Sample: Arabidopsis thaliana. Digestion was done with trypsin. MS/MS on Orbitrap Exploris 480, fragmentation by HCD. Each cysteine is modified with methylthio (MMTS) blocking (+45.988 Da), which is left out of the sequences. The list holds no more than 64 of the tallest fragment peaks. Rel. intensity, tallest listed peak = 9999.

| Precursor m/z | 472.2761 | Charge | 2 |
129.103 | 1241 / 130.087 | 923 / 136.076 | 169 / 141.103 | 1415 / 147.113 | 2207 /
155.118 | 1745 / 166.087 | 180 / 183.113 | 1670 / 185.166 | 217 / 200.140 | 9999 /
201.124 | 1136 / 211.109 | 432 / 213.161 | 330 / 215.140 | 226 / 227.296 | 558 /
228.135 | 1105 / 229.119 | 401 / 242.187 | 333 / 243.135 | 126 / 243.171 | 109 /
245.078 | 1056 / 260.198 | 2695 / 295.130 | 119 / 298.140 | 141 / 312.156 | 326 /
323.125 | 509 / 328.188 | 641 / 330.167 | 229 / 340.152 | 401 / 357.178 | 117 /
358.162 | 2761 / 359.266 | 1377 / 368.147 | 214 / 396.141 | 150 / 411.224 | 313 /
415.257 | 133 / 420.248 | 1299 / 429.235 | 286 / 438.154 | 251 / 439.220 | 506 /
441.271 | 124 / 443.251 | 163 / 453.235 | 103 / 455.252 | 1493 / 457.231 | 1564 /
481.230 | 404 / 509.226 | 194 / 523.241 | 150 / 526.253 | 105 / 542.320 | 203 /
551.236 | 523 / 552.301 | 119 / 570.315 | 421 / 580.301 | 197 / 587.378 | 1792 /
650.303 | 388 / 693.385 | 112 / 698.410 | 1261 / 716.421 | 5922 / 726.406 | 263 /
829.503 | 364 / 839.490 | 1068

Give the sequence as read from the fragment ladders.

Given a precursor m/z of 472.2761 and a charge of 2+, the neutral mass equals 942.538 Da.

y series read C-terminus first; origin at water plus a proton (19.018):
y1 147.113: +128.095 = K
y2 260.198: +113.085 = L/I
y3 359.266: +99.068 = V
y5 587.378: +228.112 = a gap consistent with D + L/I, or E + V, or M + P
y6 716.421: +129.043 = E
y7 829.503: +113.082 = L/I
Gap from the last y ion to MH+: 114.04 = N

We read the b series from the N-terminus, starting from a proton (1.007):
b2 228.135: +227.128 = a gap consistent with A + R, or L/I + N, or Q + V
b3 357.178: +129.043 = E

Partial sequence: NLE(228.112 Da)VLK. I and L are not distinguished.

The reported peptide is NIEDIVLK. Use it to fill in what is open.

DI accounts for the 228.112 gap (calc. 228.111).
The whole peptide comes to 942.539 Da, against 942.538 measured.

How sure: very high
Peak labels: 129.10 -> y1-H2O | 130.09 -> y1-NH3 | 147.11 -> y1 | 185.17 -> IV-CO internal | 200.14 -> a2 | 201.12 -> DI-CO internal | 211.11 -> b2-NH3 | 213.16 -> IV internal | 215.14 -> IE-CO internal | 228.14 -> b2 | 229.12 -> DI internal | 242.19 -> y2-H2O | 243.14 -> IE internal | 243.17 -> y2-NH3 | 245.08 -> ED internal | 260.20 -> y2 | 328.19 -> DIV internal | 340.15 -> b3-NH3 | 357.18 -> b3 | 358.16 -> IED internal | 359.27 -> y3 | 415.26 -> y7++ | 441.27 -> DIVL internal | 457.23 -> EDIV internal | 587.38 -> y5 | 698.41 -> y6-H2O | 716.42 -> y6 | 829.50 -> y7